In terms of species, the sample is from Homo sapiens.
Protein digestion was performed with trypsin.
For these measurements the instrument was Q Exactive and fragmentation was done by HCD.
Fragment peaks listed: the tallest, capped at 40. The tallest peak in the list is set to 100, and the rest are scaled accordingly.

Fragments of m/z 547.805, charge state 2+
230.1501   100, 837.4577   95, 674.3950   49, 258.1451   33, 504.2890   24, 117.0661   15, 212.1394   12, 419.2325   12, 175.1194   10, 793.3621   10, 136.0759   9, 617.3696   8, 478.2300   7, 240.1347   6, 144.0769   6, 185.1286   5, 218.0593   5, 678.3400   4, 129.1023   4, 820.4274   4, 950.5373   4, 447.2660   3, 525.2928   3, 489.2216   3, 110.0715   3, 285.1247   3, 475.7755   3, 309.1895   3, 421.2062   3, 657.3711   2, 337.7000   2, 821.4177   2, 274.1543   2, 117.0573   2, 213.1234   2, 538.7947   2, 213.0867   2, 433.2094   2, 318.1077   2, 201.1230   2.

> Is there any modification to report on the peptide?
The answer is yes: carbamidomethylation on the N-terminus.

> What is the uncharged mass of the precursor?
The neutral mass is 1093.595 Da, from (m/z − 1.00728) × 2.

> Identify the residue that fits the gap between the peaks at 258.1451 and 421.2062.
Spacing 163.0611 -> tyrosine (Y), residue mass 163.0633.

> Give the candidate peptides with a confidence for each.
[+57.0215]-SLYGLGGSKR
Probability: 0.85
Other contenders: something unlisted, probability 0.15

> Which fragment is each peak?
230.1501 a2+, 837.4577 y8+, 674.3950 y7+, 258.1451 b2+, 504.2890 y5+, 117.0661 a1+, 419.2325 y8++, 175.1194 y1+, 136.0759 imm(Y), 617.3696 y6+, 478.2300 b4+, 240.1347 b2-H2O+, 820.4274 y8-NH3+, 950.5373 y9+, 447.2660 y4+, 475.7755 y9++, 309.1895 y6++, 421.2062 b3+, 657.3711 y7-NH3+, 337.7000 y7++, 538.7947 p-H2O++